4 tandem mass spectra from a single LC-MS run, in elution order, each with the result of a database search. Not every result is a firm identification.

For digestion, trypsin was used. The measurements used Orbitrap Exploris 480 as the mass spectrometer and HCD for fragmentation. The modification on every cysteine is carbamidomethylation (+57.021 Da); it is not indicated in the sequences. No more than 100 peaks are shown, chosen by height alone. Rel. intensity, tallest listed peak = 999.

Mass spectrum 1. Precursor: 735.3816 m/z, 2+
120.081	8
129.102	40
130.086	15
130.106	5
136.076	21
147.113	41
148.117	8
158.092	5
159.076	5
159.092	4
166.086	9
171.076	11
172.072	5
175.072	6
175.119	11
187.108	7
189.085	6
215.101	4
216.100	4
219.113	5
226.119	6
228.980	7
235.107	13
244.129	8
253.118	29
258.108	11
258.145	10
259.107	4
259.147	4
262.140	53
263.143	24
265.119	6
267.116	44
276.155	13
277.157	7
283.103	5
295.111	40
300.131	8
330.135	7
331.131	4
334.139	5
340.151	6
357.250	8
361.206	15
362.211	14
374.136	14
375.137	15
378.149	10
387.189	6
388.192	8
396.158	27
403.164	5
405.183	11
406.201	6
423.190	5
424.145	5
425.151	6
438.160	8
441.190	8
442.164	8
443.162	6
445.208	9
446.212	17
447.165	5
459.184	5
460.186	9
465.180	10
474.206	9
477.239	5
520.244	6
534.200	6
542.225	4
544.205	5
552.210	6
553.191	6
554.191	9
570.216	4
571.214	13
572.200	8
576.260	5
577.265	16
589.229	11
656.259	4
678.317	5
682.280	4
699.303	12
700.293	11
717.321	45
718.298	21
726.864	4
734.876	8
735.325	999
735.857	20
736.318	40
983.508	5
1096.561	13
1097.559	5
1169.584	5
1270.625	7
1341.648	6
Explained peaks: 175.119 y1, 1096.561 y9, 1270.625 y11, 1341.648 y12, 158.092 y1-NH3, 726.864 p-NH3²⁺, 120.081 imm F, 136.076 imm Y, 1097.559 y9+i
Matches:
- KASSPGLCYIAFR: 65%
- anything else: 35%

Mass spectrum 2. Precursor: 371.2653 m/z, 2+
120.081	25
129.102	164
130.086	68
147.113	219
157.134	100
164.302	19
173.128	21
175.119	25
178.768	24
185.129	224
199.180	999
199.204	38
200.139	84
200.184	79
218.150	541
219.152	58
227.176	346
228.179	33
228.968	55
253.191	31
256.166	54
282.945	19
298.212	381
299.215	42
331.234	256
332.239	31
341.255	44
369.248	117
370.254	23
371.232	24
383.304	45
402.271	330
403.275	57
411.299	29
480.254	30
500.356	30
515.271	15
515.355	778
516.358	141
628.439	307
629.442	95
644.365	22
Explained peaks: 147.113 y1, 218.150 y2, 331.234 y3, 402.271 y4, 515.355 y5, 628.439 y6, 227.176 b2, 411.299 b4, 129.102 y1-H2O, 130.086 y1-NH3, 200.139 y2-H2O, 199.180 a2, 383.304 a4, 157.134 int LA-CO, 185.129 int LA, 256.166 int AIA, 298.212 int LLA, 369.248 int LAIA, 200.184 a2+i, 219.152 y2+i, 228.179 b2+i, 299.215 int LLA+i, 332.239 y3+i, 370.254 int LAIA+i, 403.275 y4+i, 516.358 y5+i, 629.442 y6+i
Matches:
- LLLAIAK: 95%
Bond coverage: 6 of 6; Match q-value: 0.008

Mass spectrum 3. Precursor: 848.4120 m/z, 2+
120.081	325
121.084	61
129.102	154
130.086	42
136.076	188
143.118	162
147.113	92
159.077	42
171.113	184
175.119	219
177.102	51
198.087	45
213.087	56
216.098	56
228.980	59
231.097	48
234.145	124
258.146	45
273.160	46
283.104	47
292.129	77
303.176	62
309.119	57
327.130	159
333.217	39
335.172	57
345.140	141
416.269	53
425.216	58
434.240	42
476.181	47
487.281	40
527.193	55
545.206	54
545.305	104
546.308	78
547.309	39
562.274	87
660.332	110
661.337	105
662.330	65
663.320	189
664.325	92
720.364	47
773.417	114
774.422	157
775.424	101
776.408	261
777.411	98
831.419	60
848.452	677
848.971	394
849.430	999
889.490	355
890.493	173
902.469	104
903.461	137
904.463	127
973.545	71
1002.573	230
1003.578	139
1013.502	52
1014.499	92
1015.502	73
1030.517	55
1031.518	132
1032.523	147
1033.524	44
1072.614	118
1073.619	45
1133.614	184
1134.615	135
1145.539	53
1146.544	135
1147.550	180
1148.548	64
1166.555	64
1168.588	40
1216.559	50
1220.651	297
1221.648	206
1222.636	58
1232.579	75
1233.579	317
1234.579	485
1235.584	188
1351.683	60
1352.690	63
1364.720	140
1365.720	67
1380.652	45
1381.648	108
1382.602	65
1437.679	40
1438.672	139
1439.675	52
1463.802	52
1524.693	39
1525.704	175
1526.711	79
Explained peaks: -
Matches: no peptide assigned

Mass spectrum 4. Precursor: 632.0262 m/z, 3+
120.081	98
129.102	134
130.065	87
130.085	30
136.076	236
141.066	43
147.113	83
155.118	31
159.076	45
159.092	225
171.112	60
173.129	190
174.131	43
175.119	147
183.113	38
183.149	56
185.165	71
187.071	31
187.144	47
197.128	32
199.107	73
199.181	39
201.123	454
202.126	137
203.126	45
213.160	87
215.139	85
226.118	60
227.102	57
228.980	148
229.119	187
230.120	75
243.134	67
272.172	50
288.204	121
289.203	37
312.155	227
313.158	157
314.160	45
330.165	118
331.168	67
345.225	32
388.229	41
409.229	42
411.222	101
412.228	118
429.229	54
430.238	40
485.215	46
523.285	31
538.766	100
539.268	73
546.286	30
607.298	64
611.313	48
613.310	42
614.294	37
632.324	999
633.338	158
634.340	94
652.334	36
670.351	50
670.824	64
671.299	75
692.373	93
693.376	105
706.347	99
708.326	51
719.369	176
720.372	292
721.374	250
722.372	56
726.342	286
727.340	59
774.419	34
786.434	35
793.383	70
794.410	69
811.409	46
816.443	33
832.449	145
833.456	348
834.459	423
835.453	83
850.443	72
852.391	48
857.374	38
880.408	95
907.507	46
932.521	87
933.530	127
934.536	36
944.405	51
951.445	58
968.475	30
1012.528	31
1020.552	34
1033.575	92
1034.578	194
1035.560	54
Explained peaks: -
Matches: no reliable match